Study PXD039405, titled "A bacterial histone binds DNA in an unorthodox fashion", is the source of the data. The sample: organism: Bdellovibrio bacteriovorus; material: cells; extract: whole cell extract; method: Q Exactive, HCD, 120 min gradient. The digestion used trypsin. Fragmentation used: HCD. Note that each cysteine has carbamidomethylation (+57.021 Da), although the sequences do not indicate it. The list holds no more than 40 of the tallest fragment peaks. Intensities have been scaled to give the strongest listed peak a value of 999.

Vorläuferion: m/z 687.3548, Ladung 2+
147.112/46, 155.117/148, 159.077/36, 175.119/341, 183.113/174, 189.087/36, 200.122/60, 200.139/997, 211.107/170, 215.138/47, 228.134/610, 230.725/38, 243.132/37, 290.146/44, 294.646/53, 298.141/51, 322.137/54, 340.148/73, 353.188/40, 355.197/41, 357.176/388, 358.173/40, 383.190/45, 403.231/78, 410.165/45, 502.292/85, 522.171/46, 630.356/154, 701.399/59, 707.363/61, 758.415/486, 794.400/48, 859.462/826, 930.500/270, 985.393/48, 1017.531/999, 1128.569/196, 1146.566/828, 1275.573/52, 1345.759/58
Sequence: NLESATGAQVLDR
Match probability: 0.99
PTMs: none; Theoretical neutral mass: 1372.6947 Da; Matched intensity: 86%; Bond coverage: 11 of 12; Precursor neutral mass: 1372.695 Da; Stretches of unproven order: N1-L2
Interpreted peaks: 1017.53 = y10, 200.14 = a2, 1146.57 = y11, 859.46 = y8, 228.13 = b2, 758.42 = y7, 357.18 = b3, 175.12 = y1, 930.50 = y9, 1128.57 = y11-H2O, 211.11 = b2-NH3, 630.36 = y5, 502.29 = y4, 403.23 = y3, 340.15 = b3-NH3, 701.40 = y6, 215.14 = int LE-CO, 290.15 = y2, 358.17 = int TGAQ, 243.13 = int LE, 159.08 = int SA